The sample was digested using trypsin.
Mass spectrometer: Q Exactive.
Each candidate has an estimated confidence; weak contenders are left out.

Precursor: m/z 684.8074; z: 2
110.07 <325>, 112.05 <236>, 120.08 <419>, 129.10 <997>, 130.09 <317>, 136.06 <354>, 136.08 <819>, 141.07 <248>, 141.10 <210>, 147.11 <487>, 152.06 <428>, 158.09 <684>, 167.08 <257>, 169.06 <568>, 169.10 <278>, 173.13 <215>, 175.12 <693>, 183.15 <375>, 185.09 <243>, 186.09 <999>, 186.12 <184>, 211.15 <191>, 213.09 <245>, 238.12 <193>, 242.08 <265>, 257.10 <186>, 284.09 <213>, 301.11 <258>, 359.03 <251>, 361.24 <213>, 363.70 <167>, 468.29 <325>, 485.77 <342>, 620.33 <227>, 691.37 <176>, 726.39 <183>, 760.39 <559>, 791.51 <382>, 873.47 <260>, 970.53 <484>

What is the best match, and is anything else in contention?
NADPLS(ph)AGSDTLK (0.99)

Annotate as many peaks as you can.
{"y1-H2O": 129.10, "y1-NH3": 130.09, "y1": 147.11, "a2": 158.09, "b2-NH3": 169.06, "int PL-CO": 183.15, "int DP-CO": 185.09, "b2": 186.09, "int PL": 211.15, "int DP": 213.09, "b3-NH3": 284.09, "b3": 301.11, "y3": 361.24, "y10-H3PO4++": 485.77, "y6": 620.33, "y7": 691.37, "y8-H3PO4": 760.39, "y9-H3PO4": 873.47, "y10-H3PO4": 970.53}

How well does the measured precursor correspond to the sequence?
m/z (calc) = 684.8058; error = +2.4 ppm.

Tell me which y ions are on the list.
y1, y3, y6 and y7.

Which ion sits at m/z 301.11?
The ion b3 gives the peak at m/z 301.11; it corresponds to the first 3 residues (NAD), charge 1+.